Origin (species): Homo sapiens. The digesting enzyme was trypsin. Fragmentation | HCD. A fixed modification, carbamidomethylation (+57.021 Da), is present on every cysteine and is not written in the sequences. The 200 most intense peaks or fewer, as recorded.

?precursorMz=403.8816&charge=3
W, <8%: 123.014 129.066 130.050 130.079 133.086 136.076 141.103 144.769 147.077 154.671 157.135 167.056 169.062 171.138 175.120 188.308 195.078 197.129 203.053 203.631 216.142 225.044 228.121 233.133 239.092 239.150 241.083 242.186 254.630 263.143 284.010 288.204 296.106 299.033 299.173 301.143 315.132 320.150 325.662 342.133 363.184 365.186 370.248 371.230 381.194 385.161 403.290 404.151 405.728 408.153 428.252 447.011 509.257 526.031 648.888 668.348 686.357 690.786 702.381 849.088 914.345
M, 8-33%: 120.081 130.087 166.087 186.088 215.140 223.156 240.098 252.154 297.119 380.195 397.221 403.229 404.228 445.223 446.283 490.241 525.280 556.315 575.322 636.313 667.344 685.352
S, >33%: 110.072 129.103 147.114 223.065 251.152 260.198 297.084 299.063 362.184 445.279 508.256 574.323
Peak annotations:
110.072 immonium H
129.103 y1-H2O
130.087 y1-NH3
147.114 y1
186.088 GQ internal
223.156 a2
242.186 y2-H2O
251.152 b2
252.154 b2 iso1
254.630 b4++
260.198 y2
297.119 QEG-H2O internal
299.173 GQL internal
315.132 QEG internal
362.184 b3-H2O
363.184 b3-H2O iso1
370.248 y3-H2O
371.230 y3-NH3
380.195 b3
428.252 y4-NH3
445.279 y4
446.283 y4 iso1
490.241 b4-H2O
508.256 b4
509.257 b4 iso1
556.315 y5-H2O
574.323 y5
575.322 y5 iso1
636.313 b5
685.352 y6-NH3
686.357 y6-NH3 iso1
702.381 y6
Suggested sequence: HLEQQEGQLK (very strong)
Mods: none
Chemical formula: C51H84N16O18
Taxon: Homo sapiens